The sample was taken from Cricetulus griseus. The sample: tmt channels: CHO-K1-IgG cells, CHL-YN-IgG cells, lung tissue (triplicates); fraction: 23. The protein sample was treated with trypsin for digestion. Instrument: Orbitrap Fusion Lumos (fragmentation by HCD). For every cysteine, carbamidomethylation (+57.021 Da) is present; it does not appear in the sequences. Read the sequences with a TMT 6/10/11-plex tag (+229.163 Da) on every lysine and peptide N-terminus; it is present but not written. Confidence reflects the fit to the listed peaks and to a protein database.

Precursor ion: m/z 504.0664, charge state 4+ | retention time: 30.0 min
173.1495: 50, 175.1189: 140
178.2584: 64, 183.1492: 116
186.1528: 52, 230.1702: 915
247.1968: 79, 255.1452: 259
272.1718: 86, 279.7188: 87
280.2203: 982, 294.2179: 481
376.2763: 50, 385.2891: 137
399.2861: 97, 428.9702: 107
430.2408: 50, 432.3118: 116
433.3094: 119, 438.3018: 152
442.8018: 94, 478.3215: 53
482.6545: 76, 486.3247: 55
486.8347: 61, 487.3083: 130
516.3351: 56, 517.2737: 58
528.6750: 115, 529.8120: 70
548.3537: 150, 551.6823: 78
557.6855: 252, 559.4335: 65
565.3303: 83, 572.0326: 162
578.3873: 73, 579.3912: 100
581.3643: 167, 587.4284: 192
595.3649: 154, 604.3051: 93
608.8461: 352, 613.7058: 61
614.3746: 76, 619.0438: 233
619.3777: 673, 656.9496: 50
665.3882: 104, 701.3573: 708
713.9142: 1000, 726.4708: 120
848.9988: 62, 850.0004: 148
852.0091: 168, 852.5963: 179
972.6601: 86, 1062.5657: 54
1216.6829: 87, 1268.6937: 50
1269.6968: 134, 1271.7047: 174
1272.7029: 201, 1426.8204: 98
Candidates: {"KPISAKPSSSAPR": "firm, 99%"}
PTMs: only the fixed ones | Elemental formula: C81[13C]12H160N21[15N]3O24 | Theoretical neutral mass: 2012.2351 Da | Precursor mass error: +0.7 ppm | Share of listed intensity explained: 53% | Neutral mass: 2012.236 Da | Stretches of unproven order: none
Ion assignments:
173.1495: 50 unassigned, 175.1189: 140 y1
178.2584: 64 unassigned, 183.1492: 116 unassigned
186.1528: 52 unassigned, 230.1702: 915 cleaved tag
247.1968: 79 unassigned, 255.1452: 259 y2-NH3
272.1718: 86 y2, 279.7188: 87 unassigned
280.2203: 982 unassigned, 294.2179: 481 b1^2
376.2763: 50 unassigned, 385.2891: 137 unassigned
399.2861: 97 b3^2, 428.9702: 107 unassigned
430.2408: 50 y4, 432.3118: 116 unassigned
433.3094: 119 unassigned, 438.3018: 152 b6^3
442.8018: 94 b4^2, 478.3215: 53 b5^2
482.6545: 76 unassigned, 486.3247: 55 unassigned
486.8347: 61 unassigned, 487.3083: 130 unassigned
516.3351: 56 int(SAK), 517.2737: 58 y5
528.6750: 115 b9^3, 529.8120: 70 y8^2
548.3537: 150 unassigned, 551.6823: 78 unassigned
557.6855: 252 b10^3, 559.4335: 65 a1
565.3303: 83 y9^2, 572.0326: 162 unassigned
578.3873: 73 unassigned, 579.3912: 100 unassigned
581.3643: 167 b11^3, 587.4284: 192 b1
595.3649: 154 unassigned, 604.3051: 93 y6
608.8461: 352 y10^2, 613.7058: 61 unassigned
614.3746: 76 unassigned, 619.0438: 233 unassigned
619.3777: 673 unassigned, 656.9496: 50 b6^2
665.3882: 104 y11^2, 701.3573: 708 y7
713.9142: 1000 y12^2, 726.4708: 120 int(PISAK)
848.9988: 62 unassigned, 850.0004: 148 unassigned
852.0091: 168 unassigned, 852.5963: 179 unassigned
972.6601: 86 unassigned, 1062.5657: 54 unassigned
1216.6829: 87 y10, 1268.6937: 50 unassigned
1269.6968: 134 unassigned, 1271.7047: 174 unassigned
1272.7029: 201 unassigned, 1426.8204: 98 y12